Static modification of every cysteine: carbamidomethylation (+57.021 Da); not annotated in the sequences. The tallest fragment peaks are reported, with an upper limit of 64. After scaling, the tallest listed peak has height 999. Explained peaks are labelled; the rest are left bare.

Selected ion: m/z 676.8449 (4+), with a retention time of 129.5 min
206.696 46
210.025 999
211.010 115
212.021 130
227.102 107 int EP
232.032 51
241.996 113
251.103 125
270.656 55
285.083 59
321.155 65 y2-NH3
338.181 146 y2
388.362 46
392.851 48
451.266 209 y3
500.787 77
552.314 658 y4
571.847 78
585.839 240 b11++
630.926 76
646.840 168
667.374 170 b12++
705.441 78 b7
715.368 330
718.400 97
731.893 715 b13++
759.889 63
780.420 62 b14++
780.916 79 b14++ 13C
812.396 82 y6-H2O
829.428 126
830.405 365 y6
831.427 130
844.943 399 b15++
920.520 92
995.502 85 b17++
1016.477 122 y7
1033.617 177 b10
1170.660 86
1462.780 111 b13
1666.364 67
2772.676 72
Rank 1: GIPRPAITNLHYEPEWN[Deamidated]YTLYR
Reliability: 98%
Close rivals: none found
Modifications: deamidation on N17
Monoisotopic mass: 2703.3445 Da
Precursor mass error: +2.2 ppm
Bonds covered: 12 of 21

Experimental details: Species listed for the study: Leishmania tarentolae and Trypanosoma cruzi cruzi. Protease: trypsin. Mass spectrometer used: Q Exactive.